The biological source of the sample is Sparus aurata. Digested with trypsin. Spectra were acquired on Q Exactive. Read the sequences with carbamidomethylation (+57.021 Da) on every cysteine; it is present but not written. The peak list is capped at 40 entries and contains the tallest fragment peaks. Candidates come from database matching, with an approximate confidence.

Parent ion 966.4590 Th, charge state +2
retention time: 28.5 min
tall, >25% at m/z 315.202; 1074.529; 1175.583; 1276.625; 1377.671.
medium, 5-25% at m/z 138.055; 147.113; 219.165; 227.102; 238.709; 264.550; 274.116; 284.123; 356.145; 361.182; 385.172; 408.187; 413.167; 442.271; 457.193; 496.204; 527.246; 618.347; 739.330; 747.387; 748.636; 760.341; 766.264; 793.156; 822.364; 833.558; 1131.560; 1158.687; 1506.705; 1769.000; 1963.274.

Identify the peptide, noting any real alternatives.
AAGPEETTTPETETTTPAK
Estimated confidence: 99%

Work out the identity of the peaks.
1074.529 (y10); 1175.583 (y11); 1276.625 (y12); 1377.671 (y13); 315.202 (y3); 227.102 (internal-PE); 356.145 (internal-PEE); 1506.705 (y14); 457.193 (internal-PEET); 284.123 (internal-GPE); 747.387 (y7); 413.167 (internal-GPEE); 147.113 (y1); 408.187 (b5-H2O); 618.347 (y6); 739.330 (b8-H2O)

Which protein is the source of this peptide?
Ribosomal RNA processing protein 1 homolog B-like (LOC115588430, A0A671XTA2), residues 556 to 574.